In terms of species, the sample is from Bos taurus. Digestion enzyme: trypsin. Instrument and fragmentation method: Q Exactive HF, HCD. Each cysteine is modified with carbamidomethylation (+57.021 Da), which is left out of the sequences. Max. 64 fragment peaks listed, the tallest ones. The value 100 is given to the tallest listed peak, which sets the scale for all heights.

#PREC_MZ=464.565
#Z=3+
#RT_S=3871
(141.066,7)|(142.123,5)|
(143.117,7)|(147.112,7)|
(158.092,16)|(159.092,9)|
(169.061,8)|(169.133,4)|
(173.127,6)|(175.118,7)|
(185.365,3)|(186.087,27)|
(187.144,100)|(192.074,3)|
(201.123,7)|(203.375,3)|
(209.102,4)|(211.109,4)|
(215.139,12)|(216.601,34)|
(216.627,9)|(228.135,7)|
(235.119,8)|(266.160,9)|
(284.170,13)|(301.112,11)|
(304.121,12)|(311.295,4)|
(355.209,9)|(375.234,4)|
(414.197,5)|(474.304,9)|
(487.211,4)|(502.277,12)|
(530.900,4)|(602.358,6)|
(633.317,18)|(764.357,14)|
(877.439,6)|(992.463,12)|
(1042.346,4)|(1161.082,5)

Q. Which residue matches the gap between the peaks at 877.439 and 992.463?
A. The spacing of 115.024 matches aspartate (D), whose residue mass is 115.027.

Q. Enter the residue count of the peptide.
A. 12 residues.

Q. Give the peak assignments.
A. [(147.11, "y1+"), (158.09, "int(NA-CO)"), (186.09, "int(NA)"), (187.14, "a2+"), (209.10, "int(AH)"), (215.14, "b2+"), (228.14, "int(LN)"), (266.16, "y2-H2O+"), (284.17, "y2+"), (301.11, "int(NAD)"), (355.21, "y3+"), (414.20, "int(LNAD)"), (487.21, "int(MFAH)"), (502.28, "y4+"), (633.32, "y5+"), (764.36, "y6+"), (877.44, "y7+"), (992.46, "y8+")]

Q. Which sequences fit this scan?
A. TLNADLMMFAHK
Match confidence: 99%

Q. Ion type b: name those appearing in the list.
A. b2.

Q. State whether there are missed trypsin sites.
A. It has none.